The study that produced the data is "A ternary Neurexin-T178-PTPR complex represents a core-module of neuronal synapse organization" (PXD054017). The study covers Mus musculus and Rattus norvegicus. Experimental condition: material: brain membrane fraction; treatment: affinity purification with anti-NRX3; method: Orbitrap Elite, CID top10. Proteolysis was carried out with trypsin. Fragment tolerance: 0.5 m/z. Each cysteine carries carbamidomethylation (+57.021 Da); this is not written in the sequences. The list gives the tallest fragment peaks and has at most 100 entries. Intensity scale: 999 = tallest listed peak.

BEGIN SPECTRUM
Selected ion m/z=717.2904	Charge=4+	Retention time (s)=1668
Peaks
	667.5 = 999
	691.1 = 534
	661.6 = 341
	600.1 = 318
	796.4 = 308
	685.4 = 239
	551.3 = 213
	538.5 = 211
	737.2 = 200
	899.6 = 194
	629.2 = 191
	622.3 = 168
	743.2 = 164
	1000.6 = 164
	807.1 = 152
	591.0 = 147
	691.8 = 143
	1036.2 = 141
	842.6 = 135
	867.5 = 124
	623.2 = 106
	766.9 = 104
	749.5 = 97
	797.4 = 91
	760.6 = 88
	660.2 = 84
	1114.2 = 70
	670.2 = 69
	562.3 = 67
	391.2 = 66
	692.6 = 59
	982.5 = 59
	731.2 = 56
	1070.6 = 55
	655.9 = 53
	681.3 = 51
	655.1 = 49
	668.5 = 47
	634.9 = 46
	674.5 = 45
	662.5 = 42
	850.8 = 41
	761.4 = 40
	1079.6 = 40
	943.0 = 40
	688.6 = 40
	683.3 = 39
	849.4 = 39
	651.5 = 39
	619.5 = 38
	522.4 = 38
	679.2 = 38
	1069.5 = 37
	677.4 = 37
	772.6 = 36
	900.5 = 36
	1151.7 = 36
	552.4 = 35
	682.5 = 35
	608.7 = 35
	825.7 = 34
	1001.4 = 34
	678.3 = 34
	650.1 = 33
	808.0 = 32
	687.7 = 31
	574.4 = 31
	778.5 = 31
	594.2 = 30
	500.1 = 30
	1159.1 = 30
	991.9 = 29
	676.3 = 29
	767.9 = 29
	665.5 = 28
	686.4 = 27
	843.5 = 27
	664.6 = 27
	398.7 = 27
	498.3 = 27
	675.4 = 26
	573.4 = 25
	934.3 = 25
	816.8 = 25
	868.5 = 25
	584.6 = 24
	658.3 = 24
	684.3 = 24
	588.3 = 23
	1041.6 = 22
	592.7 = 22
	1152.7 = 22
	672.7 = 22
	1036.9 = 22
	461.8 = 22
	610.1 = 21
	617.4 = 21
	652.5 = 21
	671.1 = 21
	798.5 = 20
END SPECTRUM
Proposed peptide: RRYESYGMHSDDDANSDASSACSER
Chance of being right: 99%
Chemical formula: C111H168N38O48S2
Precursor mass error: +0.4 ppm
Cleavages seen: 12 of 24
Observed mass: 2865.132 Da
Residues whose order the peaks leave open: R1-H9, S10-D11, S23-R25
Identified fragments:
  391.2 y3
  551.3 y4
  622.3 y5
  796.4 y7
  867.5 y8
  982.5 y9
  1069.5 y10
  685.4 y13^2
  743.2 y14^2
  591.0 b9^2
  691.8 b11^2
  749.5 b12^2
  807.1 b13^2
  538.5 b13^3
  842.6 b14^2
  899.6 b15^2
  600.1 b15^3
  629.2 b16^3
  1000.6 b17^2
  667.5 b17^3
  1036.2 b18^2
  691.1 b18^3
  552.4 y4 iso1
  797.4 y7 iso1
  868.5 y8 iso1